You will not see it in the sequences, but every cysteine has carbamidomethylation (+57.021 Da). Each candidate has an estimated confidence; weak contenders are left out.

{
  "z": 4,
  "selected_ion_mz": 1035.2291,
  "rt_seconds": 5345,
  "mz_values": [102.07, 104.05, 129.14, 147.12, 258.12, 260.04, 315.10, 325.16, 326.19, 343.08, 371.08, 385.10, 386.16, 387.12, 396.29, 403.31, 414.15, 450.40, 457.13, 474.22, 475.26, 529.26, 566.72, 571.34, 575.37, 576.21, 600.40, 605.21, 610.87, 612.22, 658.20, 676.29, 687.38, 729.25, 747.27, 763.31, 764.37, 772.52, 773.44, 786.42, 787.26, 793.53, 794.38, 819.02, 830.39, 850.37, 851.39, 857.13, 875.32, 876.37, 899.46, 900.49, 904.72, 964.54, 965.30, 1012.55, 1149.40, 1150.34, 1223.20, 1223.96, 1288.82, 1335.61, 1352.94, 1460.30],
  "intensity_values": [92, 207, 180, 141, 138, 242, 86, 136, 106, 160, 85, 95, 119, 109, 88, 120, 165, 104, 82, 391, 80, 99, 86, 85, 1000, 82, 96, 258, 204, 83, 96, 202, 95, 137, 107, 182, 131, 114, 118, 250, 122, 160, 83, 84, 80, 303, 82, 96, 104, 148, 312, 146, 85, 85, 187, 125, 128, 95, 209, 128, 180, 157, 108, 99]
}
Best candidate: VSKVDTGVILEEGELKDDGEDSEMQVDAPSDSSAMAQQK
Reliability: very strong
PTMs: none
Chemical formula: C169H277N45O71S2
Theoretical neutral mass: 4136.8889 Da
Precursor error: -0.4 ppm
Matched intensity: 65%
Organism: Mus musculus
Observed mass: 4136.887 Da
What each peak is: 147.12 [y1]; 403.31 [y3]; 474.22 [y4]; 605.21 [y5]; 676.29 [y6]; 763.31 [y7]; 850.37 [y8]; 965.30 [y9]; 1149.40 [y11]; 575.37 [y11++]; 610.87 [y12++]; 1335.61 [y13]; 857.13 [y24+++]; 315.10 [b3]; 414.15 [b4]; 529.26 [b5]; 687.38 [b7]; 786.42 [b8]; 899.46 [b9]; 450.40 [b9++]; 1012.55 [b10]; 571.34 [b11++]; 964.54 [b18++]; 1223.20 [b23++]; 258.12 [y2-NH3]; 396.29 [b4-H2O]; 612.22 [b6-H2O]; 386.16 [y3-NH3 or a4]; 1288.82 [b24++ or b37+++]; 104.05 [M immonium]; 475.26 [y4 isotope]; 787.26 [b8 isotope]; 851.39 [y8 isotope]; 900.49 [b9 isotope]; 1150.34 [y11 isotope]

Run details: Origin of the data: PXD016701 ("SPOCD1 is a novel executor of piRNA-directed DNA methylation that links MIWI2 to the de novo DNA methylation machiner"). Biological source: Mus musculus. Conditions of this sample: material: foetal testis; time: embryonic day 16.5; genotype: Spocd1 HA-tagged (Spocd1HA/+); treatment: benzonase; extract: anti-HA immunoprecipitation. Enzyme used for proteolysis: trypsin. MS/MS on Orbitrap Fusion Lumos, fragmentation by HCD. Fragment tolerance: 0.5 m/z.